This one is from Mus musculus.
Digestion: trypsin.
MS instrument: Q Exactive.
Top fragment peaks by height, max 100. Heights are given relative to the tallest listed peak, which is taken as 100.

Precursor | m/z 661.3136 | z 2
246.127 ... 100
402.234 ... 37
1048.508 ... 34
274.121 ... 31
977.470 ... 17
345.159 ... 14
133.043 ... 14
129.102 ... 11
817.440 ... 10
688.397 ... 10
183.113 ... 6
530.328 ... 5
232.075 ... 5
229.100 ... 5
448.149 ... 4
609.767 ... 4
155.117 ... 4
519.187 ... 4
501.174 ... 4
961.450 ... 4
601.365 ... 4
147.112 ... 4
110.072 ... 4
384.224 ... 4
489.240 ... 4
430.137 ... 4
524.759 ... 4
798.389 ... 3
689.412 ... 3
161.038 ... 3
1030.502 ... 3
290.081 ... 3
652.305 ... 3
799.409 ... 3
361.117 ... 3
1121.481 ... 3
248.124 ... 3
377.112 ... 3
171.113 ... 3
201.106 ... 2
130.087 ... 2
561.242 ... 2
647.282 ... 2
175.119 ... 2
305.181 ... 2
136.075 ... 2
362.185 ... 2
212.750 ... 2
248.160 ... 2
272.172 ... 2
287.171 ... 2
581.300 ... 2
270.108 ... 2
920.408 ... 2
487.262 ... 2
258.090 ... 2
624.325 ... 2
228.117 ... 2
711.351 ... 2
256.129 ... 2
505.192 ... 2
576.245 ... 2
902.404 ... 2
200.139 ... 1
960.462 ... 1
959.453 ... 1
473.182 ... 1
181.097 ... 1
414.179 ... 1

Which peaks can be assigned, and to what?
147.112 [y_1], 248.160 [y_2], 305.181 [y_3], 402.234 [y_4], 530.328 [y_5], 601.365 [y_6], 688.397 [y_7], 817.440 [y_8], 977.470 [y_9], 489.240 [y_9++], 1048.508 [y_10], 524.759 [y_10++], 581.300 [y_11++], 274.121 [b_2], 345.159 [b_3], 505.192 [b_4], 129.102 [y_1-H2O], 130.087 [y_1-NH3], 287.171 [y_3-H2O], 384.224 [y_4-H2O], 959.453 [y_9-H2O], 1030.502 [y_10-H2O], 133.043 [a_1], 246.127 [a_2], 652.305 [precursor-H2O++], 200.139 [internal AK], 232.075 [internal AC(cam)], 256.129 [internal PGT], 290.081 [internal C(cam)E], 361.117 [internal AC(cam)E], 377.112 [internal C(cam)ES], 448.149 [internal AC(cam)ES], 960.462 [y_9-H2O isotope]

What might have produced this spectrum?
C(cam)IAC(cam)ESAKPGTK (confidence 0.99)